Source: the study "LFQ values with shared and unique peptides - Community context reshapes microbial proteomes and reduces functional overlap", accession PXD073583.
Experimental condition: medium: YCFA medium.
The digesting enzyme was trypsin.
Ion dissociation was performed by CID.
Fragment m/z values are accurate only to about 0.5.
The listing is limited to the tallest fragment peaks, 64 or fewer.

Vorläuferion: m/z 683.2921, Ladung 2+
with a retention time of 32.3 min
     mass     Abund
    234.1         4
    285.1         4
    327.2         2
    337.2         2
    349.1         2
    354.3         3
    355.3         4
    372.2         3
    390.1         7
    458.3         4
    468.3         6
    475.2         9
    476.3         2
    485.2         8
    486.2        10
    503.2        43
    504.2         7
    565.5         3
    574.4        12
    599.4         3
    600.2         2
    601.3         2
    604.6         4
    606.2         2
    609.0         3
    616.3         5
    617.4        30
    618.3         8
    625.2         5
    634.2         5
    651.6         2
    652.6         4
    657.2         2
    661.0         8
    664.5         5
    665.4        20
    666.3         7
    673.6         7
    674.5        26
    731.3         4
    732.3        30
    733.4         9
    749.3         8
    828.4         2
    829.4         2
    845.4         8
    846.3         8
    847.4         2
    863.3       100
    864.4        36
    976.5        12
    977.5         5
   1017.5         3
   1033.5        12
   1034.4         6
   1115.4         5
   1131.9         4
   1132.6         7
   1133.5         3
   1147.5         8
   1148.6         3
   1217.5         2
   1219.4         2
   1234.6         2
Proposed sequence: MSNGIMDNPGDSK 0.99
Theoretical neutral mass: 1364.5701 Da
Error: -0.3 ppm
Intensity explained: 77%
Bonds covered: 10 of 12
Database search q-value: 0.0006
Source protein: Diaminopimelate decarboxylase (SAMN02745229_00903, A0A1M5W4P7)
Protein's organism: Butyrivibrio fibrisolvens
Peak identities:
234.1 → y2+ +SK
349.1 → y3+ +D
617.4 → y6+ +NPG
732.3 → y7+ +D
863.3 → y8+ +M
976.5 → y9+ +I
1033.5 → y10+ +G
1147.5 → y11+ +N
574.4 → y11++
1234.6 → y12+ +S
390.1 → b4+
634.2 → b6+ +IM
749.3 → b7+ +D
1017.5 → b10+ +NPG
1132.6 → b11+ +D
1219.4 → b12+ +S
1217.5 → y12-NH3+
372.2 → b4-H2O+
616.3 → b6-H2O+
731.3 → b7-H2O+
1115.4 → b11-NH3+
475.2 → a5+
485.2 → b5-H2O+ or y5-H2O+
486.2 → b5-NH3+ or y5-NH3+
503.2 → y5+ or b5+
846.3 → b8-NH3+ or y8-NH3+
674.5 → precursor-H2O++
618.3 → y6+ M+1
733.4 → y7+ M+1
864.4 → y8+ M+1
977.5 → y9+ M+1
1034.4 → y10+ M+1
1133.5 → b11+ M+1
1148.6 → y11+ M+1